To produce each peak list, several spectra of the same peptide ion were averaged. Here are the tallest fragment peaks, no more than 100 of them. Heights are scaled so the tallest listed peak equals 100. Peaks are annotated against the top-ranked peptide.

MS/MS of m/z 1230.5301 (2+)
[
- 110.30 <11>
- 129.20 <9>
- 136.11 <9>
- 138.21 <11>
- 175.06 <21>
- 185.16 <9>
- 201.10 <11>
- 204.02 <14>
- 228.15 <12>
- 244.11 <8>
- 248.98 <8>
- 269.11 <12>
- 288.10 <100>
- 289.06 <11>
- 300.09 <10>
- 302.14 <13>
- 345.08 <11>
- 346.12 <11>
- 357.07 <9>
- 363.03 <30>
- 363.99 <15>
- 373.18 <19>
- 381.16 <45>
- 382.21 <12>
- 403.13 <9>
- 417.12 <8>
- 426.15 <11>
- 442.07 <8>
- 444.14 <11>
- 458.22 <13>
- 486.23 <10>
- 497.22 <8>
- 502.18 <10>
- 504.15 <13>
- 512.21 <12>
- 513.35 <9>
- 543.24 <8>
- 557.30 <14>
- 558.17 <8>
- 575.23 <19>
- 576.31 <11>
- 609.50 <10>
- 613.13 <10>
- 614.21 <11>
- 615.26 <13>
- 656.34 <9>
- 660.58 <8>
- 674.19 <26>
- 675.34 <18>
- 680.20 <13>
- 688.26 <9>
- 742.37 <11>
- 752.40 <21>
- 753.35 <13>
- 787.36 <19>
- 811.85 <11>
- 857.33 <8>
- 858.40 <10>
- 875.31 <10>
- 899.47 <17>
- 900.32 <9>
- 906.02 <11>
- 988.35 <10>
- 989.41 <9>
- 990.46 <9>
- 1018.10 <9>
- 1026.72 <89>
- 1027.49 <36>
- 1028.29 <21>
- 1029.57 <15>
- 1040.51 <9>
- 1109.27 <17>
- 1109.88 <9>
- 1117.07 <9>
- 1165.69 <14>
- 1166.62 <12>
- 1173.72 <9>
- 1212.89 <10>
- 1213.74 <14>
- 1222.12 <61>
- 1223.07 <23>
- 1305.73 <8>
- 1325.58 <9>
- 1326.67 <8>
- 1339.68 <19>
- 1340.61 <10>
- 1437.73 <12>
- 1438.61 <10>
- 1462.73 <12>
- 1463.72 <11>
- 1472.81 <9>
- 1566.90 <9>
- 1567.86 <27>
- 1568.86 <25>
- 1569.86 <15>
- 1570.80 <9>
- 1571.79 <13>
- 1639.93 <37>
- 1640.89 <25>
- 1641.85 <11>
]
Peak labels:
* 175.06 = y1 +R
* 288.10 = y2 +L
* 403.13 = y3 +D
* 502.18 = y4 +V
* 615.26 = y5 +L
* 752.40 = y6 +H
* 899.47 = y7 +F
* 1165.69 = y9 +HE
* 1325.58 = y10 +C(+57.02)
* 1472.81 = y11 +F
* 1040.51 = y16++
* 244.11 = b2 +NE
* 381.16 = b3 +H
* 512.21 = b4 +M
* 613.13 = b5 +T
* 742.37 = b6 +E
* 857.33 = b7 +D
* 988.35 = b8 +M
* 363.03 = b3-H2O
* 382.21 = b3 isotope
* 753.35 = y6 isotope
* 900.32 = y7 isotope
* 1166.62 = y9 isotope
* 1326.67 = y10 isotope
Top hit: NEHMTEDMFC(+57.02)HEFHLVDLR (confidence 99%)
Modified residues: carbamidomethylation on C10
Theoretical neutral mass: 2459.0457 Da
Intensity explained: 27%
Cleavages seen: 16 of 18
Order taken from the database: N1-E2, H11-E12

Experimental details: The sample originates from Zea mays. Fragmented by HCD. Expect fragment mass errors of up to 0.5 m/z.